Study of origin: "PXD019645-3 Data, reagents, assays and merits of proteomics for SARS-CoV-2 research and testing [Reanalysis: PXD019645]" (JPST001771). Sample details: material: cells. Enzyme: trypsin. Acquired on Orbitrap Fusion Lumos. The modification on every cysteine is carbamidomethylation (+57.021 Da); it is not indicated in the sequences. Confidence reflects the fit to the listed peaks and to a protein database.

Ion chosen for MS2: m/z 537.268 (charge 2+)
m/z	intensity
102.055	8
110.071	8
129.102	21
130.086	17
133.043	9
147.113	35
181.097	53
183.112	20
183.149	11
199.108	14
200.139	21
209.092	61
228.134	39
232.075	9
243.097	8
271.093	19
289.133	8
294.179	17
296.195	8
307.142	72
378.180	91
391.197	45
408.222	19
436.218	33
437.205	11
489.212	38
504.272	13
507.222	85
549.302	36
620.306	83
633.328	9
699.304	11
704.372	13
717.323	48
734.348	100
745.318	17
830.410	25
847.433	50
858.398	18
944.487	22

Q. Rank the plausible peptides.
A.
  EPLNLEACK (0.99)

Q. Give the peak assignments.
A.
147.113	y1
307.142	y2
378.180	y3
507.222	y4
620.306	y5
734.348	y6
847.433	y7
944.487	y8
129.102	y1-H2O
130.086	y1-NH3
289.133	y2-H2O
489.212	y4-H2O
717.323	y6-NH3
830.410	y7-NH3
209.092	b2-H2O
436.218	b4-H2O
437.205	b4-NH3
549.302	b5-H2O
102.055	a1
199.108	a2
200.139	internal LN-CO
228.134	internal LN
232.075	internal AC
133.043	imm(C(cam))

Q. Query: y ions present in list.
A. y1, y2, y3, y4, y5, y6, y7 and y8.

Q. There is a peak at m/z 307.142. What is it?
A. What appears at m/z 307.142 is y2, namely the last 2 residues (CK), charge 1+.